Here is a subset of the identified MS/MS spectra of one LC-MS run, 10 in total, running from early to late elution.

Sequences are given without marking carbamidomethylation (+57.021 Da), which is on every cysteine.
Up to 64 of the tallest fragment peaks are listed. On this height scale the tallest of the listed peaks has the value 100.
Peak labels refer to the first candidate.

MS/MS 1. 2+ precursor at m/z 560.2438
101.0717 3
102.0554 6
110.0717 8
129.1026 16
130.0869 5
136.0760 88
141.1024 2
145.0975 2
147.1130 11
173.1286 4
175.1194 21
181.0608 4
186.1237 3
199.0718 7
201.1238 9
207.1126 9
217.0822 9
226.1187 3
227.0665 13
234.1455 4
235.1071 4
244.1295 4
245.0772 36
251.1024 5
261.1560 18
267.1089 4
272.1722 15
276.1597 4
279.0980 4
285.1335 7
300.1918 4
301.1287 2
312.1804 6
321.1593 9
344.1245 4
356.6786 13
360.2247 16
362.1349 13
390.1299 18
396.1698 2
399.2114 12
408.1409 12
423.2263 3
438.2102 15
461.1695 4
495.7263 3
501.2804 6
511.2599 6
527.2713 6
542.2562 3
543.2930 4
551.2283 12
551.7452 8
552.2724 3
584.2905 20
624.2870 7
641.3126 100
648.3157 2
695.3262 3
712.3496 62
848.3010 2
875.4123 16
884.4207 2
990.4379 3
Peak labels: 175.1194 -> y1, 312.1804 -> y2, 399.2114 -> y3, 527.2713 -> y4, 584.2905 -> y5, 641.3126 -> y6, 321.1593 -> y6^2, 712.3496 -> y7, 356.6786 -> y7^2, 875.4123 -> y8, 438.2102 -> y8^2, 990.4379 -> y9, 495.7263 -> y9^2, 245.0772 -> b2, 408.1409 -> b3, 624.2870 -> y6-17, 695.3262 -> y7-17, 227.0665 -> b2-18, 390.1299 -> b3-18, 461.1695 -> b4-18, 102.0554 -> a1, 217.0822 -> a2, 207.1126 -> internal-YA-28, 235.1071 -> internal-YA, 251.1024 -> internal-DY-28, 279.0980 -> internal-DY, 101.0717 -> immonium Q, 110.0717 -> immonium H, 136.0760 -> immonium Y
ID: EDYAGGQSHR (confident)

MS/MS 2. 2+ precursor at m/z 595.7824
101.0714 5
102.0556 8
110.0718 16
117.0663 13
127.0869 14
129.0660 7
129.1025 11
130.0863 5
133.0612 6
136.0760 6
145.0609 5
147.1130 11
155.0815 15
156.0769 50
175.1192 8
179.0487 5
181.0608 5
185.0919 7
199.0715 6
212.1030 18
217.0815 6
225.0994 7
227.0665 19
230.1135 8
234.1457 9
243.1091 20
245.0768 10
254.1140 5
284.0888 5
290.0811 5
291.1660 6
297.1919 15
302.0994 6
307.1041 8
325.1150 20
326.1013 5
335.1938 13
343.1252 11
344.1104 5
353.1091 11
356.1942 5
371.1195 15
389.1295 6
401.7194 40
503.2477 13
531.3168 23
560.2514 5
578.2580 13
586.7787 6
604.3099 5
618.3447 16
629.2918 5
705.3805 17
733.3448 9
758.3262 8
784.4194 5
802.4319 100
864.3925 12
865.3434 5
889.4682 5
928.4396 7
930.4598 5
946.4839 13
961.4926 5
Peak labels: 147.1130 -> y1, 234.1457 -> y2, 335.1938 -> y3, 531.3168 -> y5, 618.3447 -> y6, 705.3805 -> y7, 802.4319 -> y8, 401.7194 -> y8^2, 889.4682 -> y9, 946.4839 -> y10, 245.0768 -> b2, 302.0994 -> b3, 389.1295 -> b4, 129.1025 -> y1-18, 130.0863 -> y1-17, 784.4194 -> y8-18, 227.0665 -> b2-18, 284.0888 -> b3-18, 371.1195 -> b4-18, 102.0556 -> a1, 217.0815 -> a2, 586.7787 -> precursor-18^2, 117.0663 -> internal-GS-28, 145.0609 -> internal-GS, 185.0919 -> internal-SP
ID: EDGSPSSPVTSK (confident)

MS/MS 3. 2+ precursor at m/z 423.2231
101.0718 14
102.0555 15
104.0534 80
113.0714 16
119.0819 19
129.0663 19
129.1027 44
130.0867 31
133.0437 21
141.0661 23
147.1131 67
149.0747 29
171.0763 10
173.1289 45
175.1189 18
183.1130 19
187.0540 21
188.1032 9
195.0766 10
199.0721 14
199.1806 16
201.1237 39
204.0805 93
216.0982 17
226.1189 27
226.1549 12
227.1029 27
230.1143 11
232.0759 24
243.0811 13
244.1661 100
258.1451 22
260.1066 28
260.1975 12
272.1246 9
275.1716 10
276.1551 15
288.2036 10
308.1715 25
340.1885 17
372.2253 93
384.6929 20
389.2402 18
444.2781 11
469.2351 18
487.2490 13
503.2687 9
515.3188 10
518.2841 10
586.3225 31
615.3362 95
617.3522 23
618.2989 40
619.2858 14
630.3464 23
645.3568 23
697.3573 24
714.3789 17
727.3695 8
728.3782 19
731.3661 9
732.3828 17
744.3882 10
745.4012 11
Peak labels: 147.1131 -> y1, 244.1661 -> y2, 444.2781 -> y4, 515.3188 -> y5, 630.3464 -> y6, 744.3882 -> y7, 216.0982 -> b2, 129.1027 -> y1-18, 130.0867 -> y1-17, 226.1549 -> y2-18, 727.3695 -> y7-17, 199.0721 -> b2-17, 188.1032 -> a2
ID: TNDASIPK (confident)
Probable co-eluting peptide: MQVDPQK, charge 2, m/z 423.21; its peaks: 260.1066 -> b2, 275.1716 -> y2, 372.2253 -> y3, 487.2490 -> y4, 586.3225 -> y5, 714.3789 -> y6

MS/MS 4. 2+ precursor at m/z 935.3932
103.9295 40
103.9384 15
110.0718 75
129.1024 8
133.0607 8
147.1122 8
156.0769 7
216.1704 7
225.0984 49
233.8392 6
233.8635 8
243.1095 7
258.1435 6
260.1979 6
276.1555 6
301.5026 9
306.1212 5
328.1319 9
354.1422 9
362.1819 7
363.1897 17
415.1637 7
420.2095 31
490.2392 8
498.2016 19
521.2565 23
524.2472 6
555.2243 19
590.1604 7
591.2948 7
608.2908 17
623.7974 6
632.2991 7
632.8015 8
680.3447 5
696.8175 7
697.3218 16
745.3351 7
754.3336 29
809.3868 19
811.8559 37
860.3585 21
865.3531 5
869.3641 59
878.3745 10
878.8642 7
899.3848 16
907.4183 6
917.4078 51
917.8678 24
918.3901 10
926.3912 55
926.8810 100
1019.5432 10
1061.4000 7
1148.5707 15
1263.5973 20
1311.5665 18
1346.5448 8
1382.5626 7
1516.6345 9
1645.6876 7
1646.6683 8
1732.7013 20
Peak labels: 133.0607 -> y1, 1061.4000 -> y9, 1346.5448 -> y11, 1516.6345 -> y13, 1645.6876 -> y14, 1732.7013 -> y15, 225.0984 -> b2, 354.1422 -> b3, 524.2472 -> b5, 680.3447 -> b6, 809.3868 -> b7, 1019.5432 -> b9, 1148.5707 -> b10, 1263.5973 -> b11, 632.2991 -> b11^2, 696.8175 -> b12^2, 754.3336 -> b13^2, 811.8559 -> b14^2, 869.3641 -> b15^2, 590.1604 -> y5-17, 623.7974 -> b11-17^2, 745.3351 -> b13-18^2, 860.3585 -> b15-18^2, 926.3912 -> precursor-18^2, 926.8810 -> precursor-17^2, 110.0718 -> immonium H, 632.8015 -> b11^2 M+1
ID: HSEGLREPIEDEDDDN (confident)

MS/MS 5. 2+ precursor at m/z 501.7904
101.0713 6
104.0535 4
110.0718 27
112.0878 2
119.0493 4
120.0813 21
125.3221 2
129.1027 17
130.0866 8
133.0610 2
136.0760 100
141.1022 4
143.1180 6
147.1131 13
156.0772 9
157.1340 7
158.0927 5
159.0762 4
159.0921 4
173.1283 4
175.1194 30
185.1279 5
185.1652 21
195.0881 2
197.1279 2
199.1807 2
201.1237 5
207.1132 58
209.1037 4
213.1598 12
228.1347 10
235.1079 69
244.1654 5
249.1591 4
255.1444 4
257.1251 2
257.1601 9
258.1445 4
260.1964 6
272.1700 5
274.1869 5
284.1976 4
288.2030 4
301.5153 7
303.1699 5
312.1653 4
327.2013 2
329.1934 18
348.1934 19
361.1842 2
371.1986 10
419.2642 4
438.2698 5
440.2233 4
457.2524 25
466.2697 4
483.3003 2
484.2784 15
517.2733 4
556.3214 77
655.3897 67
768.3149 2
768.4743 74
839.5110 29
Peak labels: 175.1194 -> y1, 272.1700 -> y2, 329.1934 -> y3, 457.2524 -> y4, 556.3214 -> y5, 655.3897 -> y6, 768.4743 -> y7, 839.5110 -> y8, 235.1079 -> b2, 348.1934 -> b3, 158.0927 -> y1-17, 255.1444 -> y2-17, 312.1653 -> y3-17, 440.2233 -> y4-17, 207.1132 -> a2, 157.1340 -> internal-AL-28, 185.1279 -> internal-AL, 185.1652 -> internal-LV-28, 213.1598 -> internal-LV, 228.1347 -> internal-VQ, 284.1976 -> internal-ALV, 327.2013 -> internal-VVQ, 101.0713 -> immonium Q, 112.0878 -> immonium R-17, 136.0760 -> immonium Y
ID: YALVVQGPR (confident)

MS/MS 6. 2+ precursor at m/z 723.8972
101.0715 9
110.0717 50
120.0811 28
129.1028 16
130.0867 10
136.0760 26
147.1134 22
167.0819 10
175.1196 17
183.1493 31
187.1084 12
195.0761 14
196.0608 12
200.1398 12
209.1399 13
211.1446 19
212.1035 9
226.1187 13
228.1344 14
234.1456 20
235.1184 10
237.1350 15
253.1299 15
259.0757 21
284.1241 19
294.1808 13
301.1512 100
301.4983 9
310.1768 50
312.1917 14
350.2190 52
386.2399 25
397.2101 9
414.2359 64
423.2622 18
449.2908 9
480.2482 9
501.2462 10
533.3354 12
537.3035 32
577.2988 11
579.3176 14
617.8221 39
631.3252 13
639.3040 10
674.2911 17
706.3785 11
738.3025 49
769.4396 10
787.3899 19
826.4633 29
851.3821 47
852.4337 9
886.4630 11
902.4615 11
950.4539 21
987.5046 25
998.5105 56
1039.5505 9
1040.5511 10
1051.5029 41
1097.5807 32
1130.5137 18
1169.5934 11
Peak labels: 175.1196 -> y1, 769.4396 -> y7, 826.4633 -> y8, 998.5105 -> y10, 1097.5807 -> y11, 617.8221 -> y12^2, 350.2190 -> b3, 449.2908 -> b4, 226.1187 -> internal-GPA, 110.0717 -> immonium H
ID: VLHVGDGPAPMVVR (fairly confident)

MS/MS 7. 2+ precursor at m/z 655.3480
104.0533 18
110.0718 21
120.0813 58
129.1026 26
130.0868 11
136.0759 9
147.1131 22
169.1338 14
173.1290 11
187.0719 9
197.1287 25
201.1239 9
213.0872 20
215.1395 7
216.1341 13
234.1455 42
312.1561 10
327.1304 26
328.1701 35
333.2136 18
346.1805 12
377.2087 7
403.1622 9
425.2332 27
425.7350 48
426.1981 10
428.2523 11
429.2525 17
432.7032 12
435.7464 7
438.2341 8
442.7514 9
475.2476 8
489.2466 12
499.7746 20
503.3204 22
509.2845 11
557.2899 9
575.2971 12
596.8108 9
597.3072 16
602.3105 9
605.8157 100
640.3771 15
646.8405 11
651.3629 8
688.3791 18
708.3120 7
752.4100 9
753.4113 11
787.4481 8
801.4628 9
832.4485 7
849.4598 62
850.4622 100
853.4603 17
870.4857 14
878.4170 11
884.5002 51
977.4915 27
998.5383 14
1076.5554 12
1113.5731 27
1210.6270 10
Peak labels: 147.1131 -> y1, 234.1455 -> y2, 333.2136 -> y3, 503.3204 -> y5, 640.3771 -> y6, 787.4481 -> y7, 884.5002 -> y8, 442.7514 -> y8^2, 998.5383 -> y9, 499.7746 -> y9^2, 1113.5731 -> y10, 557.2899 -> y10^2, 1210.6270 -> y11, 605.8157 -> y11^2, 197.1287 -> b2, 312.1561 -> b3, 426.1981 -> b4, 432.7032 -> b8^2, 977.4915 -> b9, 489.2466 -> b9^2, 1076.5554 -> b10, 129.1026 -> y1-18, 130.0868 -> y1-17, 216.1341 -> y2-18, 596.8108 -> y11-18^2, 597.3072 -> y11-17^2, 169.1338 -> a2, 646.8405 -> precursor-17^2, 213.0872 -> internal-PD, 327.1304 -> internal-PDN, 651.3629 -> internal-PFHGIV, 708.3120 -> internal-PDNPFH, 110.0718 -> immonium H, 120.0813 -> immonium F
ID: VPDNPFHGIVSK (confident)

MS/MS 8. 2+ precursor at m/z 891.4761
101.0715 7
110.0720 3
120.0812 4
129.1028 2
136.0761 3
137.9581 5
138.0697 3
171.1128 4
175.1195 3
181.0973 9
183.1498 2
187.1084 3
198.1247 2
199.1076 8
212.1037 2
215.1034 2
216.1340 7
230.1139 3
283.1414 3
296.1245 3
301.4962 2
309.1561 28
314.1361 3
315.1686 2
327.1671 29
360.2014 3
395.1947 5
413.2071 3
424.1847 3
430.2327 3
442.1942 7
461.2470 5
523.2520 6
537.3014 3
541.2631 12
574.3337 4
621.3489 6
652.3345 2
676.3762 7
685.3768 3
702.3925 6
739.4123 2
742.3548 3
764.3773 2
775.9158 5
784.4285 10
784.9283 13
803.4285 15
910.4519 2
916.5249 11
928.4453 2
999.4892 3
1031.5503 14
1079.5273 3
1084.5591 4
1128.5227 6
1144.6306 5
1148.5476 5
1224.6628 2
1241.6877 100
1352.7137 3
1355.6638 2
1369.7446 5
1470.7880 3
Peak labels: 175.1195 -> y1, 360.2014 -> y3, 461.2470 -> y4, 574.3337 -> y5, 702.3925 -> y6, 916.5249 -> y8, 1031.5503 -> y9, 1144.6306 -> y10, 1241.6877 -> y11, 621.3489 -> y11^2, 1369.7446 -> y12, 685.3768 -> y12^2, 1470.7880 -> y13, 784.4285 -> y14^2, 215.1034 -> b2, 413.2071 -> b4, 541.2631 -> b5, 1224.6628 -> y11-17, 1352.7137 -> y12-17, 676.3762 -> y12-18^2, 775.9158 -> y14-17^2, 395.1947 -> b4-18, 523.2520 -> b5-18, 187.1084 -> a2, 171.1128 -> internal-PT-28, 181.0973 -> internal-PT-18, 199.1076 -> internal-PT, 212.1037 -> internal-TQ-18, 230.1139 -> internal-TQ, 296.1245 -> internal-DPT-18, 309.1561 -> internal-PTQ-18, 314.1361 -> internal-DPT, 327.1671 -> internal-PTQ, 442.1942 -> internal-DPTQ, 537.3014 -> internal-PTQPI, 652.3345 -> internal-PTQPID, 101.0715 -> immonium Q, 784.9283 -> y14^2 M+1
ID: VDPTQPIDLTQLTNAR (confident)

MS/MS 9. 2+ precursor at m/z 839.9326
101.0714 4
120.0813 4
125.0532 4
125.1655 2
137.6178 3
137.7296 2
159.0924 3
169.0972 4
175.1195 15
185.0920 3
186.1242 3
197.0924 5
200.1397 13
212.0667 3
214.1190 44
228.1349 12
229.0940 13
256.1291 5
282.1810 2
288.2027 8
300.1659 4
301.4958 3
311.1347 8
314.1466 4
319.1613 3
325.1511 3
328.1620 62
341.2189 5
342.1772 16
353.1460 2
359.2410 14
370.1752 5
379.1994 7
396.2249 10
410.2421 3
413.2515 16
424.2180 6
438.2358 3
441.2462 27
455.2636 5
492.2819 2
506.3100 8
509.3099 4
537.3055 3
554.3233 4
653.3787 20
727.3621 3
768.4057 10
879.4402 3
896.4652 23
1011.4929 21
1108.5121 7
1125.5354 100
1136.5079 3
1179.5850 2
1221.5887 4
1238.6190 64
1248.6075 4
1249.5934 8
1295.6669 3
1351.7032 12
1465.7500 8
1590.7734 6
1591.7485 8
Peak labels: 175.1195 -> y1, 288.2027 -> y2, 359.2410 -> y3, 506.3100 -> y4, 653.3787 -> y5, 768.4057 -> y6, 896.4652 -> y7, 1011.4929 -> y8, 1125.5354 -> y9, 1238.6190 -> y10, 1351.7032 -> y11, 1465.7500 -> y12, 214.1190 -> b2, 328.1620 -> b3, 441.2462 -> b4, 879.4402 -> y7-17, 1108.5121 -> y9-17, 1221.5887 -> y10-17, 197.0924 -> b2-17, 311.1347 -> b3-17, 424.2180 -> b4-17, 537.3055 -> b5-17, 186.1242 -> a2, 300.1659 -> a3, 413.2515 -> a4, 200.1397 -> internal-NL-28, 228.1349 -> internal-NL, 229.0940 -> internal-NN, 341.2189 -> internal-NLI, 342.1772 -> internal-NNL, 455.2636 -> internal-NNLI, 101.0714 -> immonium Q, 120.0813 -> immonium F
ID: VNNLINDQDFFALR (confident)

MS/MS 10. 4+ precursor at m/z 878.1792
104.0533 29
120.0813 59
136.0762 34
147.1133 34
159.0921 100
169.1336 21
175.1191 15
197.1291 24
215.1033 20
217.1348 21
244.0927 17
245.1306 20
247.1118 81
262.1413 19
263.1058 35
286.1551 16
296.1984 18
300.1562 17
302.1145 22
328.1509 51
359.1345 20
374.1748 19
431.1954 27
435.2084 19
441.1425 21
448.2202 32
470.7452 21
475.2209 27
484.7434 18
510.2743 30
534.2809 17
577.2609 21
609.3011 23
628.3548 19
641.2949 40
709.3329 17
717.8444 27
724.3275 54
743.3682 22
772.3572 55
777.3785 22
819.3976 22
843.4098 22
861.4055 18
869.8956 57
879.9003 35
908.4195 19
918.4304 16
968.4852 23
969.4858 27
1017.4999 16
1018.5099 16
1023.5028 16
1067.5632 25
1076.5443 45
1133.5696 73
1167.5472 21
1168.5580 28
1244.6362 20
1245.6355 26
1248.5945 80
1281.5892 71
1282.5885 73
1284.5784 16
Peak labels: 147.1133 -> y1, 777.3785 -> y7, 908.4195 -> y8, 1281.5892 -> y11, 641.2949 -> y11^2, 772.3572 -> b7, 435.2084 -> b8^2, 968.4852 -> b9, 484.7434 -> b9^2, 1067.5632 -> b10, 534.2809 -> b10^2, 969.4858 -> y17-18^2, 296.1984 -> internal-PVV, 374.1748 -> internal-MLE, 104.0533 -> immonium M, 120.0813 -> immonium F, 136.0762 -> immonium Y, 1282.5885 -> y11 M+1
ID: ASIRDDNPVVMLENELLYGVPFEMSEQAQSK (fairly confident)

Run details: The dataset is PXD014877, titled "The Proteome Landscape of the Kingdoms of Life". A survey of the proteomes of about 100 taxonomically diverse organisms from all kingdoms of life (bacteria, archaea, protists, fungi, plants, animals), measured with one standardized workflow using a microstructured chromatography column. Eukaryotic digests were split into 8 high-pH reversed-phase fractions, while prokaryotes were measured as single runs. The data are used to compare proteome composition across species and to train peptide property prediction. Recorded for this sample: organism: Gallus gallus; fraction: high-pH fraction 7. Digestion enzyme: trypsin. Precursors were fragmented using HCD; instrument: Q Exactive.